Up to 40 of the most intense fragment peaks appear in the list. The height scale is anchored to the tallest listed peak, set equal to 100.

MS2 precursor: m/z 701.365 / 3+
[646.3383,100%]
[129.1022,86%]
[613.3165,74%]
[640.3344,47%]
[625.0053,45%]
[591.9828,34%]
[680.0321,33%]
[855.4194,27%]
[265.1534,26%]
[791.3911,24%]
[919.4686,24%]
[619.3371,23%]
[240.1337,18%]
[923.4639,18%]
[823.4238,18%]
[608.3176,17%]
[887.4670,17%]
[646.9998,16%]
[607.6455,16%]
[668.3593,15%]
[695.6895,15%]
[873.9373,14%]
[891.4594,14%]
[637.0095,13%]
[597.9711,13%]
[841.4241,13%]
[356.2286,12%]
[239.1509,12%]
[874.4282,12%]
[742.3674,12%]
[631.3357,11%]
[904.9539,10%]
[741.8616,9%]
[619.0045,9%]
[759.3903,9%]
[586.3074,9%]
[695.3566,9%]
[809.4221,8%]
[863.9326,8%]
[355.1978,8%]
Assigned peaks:
ion	m/z
y2 +VF	265.1534
y5 +PEK	619.3371
y11^2	640.3344
y15^2	873.9373
y16^2 +V	923.4639
b3 +KQV	356.2286
b5 +HD	608.3176
b13^2	742.3674
b15^2 +PE	855.4194
b16^2 +K	919.4686
y7-18	759.3903
y11-18^2	631.3357
y16-64^2	891.4594
b2-18	239.1509
b2-17	240.1337
precursor-64^3	680.0321
precursor-18^3	695.3566
precursor-17^3	695.6895
internal-PEK	355.1978
Possible peptides: {"KQVHDTNM[Oxidation]RAKGTPEKVF": "90%"}
Mods: oxidation on M8; Elemental formula: C90H148N28O28S; Theoretical neutral mass: 2101.0739 Da; Share of listed intensity explained: 39%; Source protein: Synaptic vesicle glycoprotein 2B (SV2B, Q7L1I2); Taxon: Homo sapiens; Order not shown by the fragments: K1-Q2, H4-D5, T6-N7, M8-T13, P14-E15, V17-F18

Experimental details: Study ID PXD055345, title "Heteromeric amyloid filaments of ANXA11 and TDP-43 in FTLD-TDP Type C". Source organism: Homo sapiens. Recorded for this sample: material: prefrontal cortex, sarkosyl-insoluble filament extract; clinical group: FTLD-TDP type C; extract: sarkosyl-insoluble, chymotrypsin digest; fraction: 3. Proteolysis: chymotrypsin. Acquisition details: instrument Q Exactive Plus, fragmentation HCD.